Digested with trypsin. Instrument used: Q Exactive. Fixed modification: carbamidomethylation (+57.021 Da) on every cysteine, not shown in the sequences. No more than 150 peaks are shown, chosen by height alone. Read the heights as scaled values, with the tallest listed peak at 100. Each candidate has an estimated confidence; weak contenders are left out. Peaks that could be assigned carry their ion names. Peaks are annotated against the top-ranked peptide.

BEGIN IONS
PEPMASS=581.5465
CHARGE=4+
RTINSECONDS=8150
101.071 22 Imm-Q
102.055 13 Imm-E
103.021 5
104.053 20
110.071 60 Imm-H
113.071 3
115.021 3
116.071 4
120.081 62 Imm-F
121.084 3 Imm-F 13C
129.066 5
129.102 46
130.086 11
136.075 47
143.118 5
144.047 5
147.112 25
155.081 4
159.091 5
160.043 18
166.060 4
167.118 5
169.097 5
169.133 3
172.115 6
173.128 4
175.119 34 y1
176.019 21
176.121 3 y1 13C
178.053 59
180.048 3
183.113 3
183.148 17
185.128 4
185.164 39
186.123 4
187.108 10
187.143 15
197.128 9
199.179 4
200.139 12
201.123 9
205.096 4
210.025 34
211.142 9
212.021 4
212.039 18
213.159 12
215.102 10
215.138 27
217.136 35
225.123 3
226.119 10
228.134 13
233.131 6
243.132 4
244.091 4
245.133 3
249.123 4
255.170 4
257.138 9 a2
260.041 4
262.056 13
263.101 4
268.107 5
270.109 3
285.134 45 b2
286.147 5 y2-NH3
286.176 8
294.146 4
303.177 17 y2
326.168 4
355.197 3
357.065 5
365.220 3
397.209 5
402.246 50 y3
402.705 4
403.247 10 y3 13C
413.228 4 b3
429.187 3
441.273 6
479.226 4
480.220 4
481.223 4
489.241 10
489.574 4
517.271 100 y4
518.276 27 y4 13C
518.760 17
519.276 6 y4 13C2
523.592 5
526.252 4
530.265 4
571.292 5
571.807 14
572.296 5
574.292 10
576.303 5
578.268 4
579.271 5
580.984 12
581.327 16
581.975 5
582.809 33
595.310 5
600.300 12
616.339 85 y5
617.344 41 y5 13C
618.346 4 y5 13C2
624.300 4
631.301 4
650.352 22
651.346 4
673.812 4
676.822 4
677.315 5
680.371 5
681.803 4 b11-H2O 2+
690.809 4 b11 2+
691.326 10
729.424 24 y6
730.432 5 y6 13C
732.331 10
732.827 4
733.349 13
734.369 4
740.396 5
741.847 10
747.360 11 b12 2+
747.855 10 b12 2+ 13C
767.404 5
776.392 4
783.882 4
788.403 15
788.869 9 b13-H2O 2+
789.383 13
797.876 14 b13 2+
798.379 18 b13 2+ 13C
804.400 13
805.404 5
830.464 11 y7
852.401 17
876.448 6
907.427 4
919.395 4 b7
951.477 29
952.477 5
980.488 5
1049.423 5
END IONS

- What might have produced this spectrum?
  FHKFDEDEKGFITIVDVQR
Certainty: 99%
Alternatives: n/a

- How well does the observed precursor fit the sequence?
  Calculated m/z 581.5484 implies an error of -3.2 ppm.